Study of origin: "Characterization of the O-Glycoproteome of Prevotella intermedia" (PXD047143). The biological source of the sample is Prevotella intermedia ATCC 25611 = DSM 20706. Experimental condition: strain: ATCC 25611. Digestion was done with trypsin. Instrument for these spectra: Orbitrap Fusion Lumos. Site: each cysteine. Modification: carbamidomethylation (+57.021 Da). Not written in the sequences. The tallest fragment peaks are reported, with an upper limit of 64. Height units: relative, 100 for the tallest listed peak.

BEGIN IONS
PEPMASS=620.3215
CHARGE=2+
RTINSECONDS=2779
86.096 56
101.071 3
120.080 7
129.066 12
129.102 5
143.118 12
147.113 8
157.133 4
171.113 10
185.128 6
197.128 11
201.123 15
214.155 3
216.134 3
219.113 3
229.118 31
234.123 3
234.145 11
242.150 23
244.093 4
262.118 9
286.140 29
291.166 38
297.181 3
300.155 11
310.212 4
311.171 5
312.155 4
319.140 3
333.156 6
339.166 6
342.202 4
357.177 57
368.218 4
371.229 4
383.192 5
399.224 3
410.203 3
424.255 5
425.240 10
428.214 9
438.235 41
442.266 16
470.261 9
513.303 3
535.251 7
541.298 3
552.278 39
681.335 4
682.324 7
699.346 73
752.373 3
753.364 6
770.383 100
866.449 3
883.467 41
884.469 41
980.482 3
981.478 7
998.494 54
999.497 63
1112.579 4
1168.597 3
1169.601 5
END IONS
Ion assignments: 147.113 y1 +K, 234.145 y2 +S, 291.166 y3 +G, 438.235 y4 +F, 552.278 y5 +N, 699.346 y6 +F, 770.383 y7 +A, 883.467 y8 +L, 998.494 y9 +D, 1168.597 y11 +GL, 129.066 b2 +AG, 242.150 b3 +L, 357.177 b4 +D, 470.261 b5 +L, 541.298 b6 +A, 129.102 y1-H2O, 216.134 y2-H2O, 535.251 y5-NH3, 681.335 y6-H2O, 682.324 y6-NH3, 752.373 y7-H2O, 753.364 y7-NH3, 980.482 y9-H2O, 339.166 b4-H2O, 101.071 a2, 214.155 a3, 442.266 a5, 513.303 a6, 143.118 int(GL-CO), 157.133 int(LA-CO), 171.113 int(GL), 185.128 int(LA), 201.123 int(LD-CO), 219.113 int(AF), 229.118 int(LD), 234.123 int(FN-CO), 262.118 int(FN), 286.140 int(GLD), 300.155 int(DLA), 319.140 int(NFG), 333.156 int(AFN), 342.202 int(LDL), 399.224 int(GLDL), 86.096 immonium L/I, 120.080 immonium F, 884.469 y8 isotope, 999.497 y9 isotope
Putative IDs:
#1 AGLDLAFNFGSK (very strong)
Molecular formula: C57H86N14O17
Intensity explained: 91%
Neutral mass: 1238.628 Da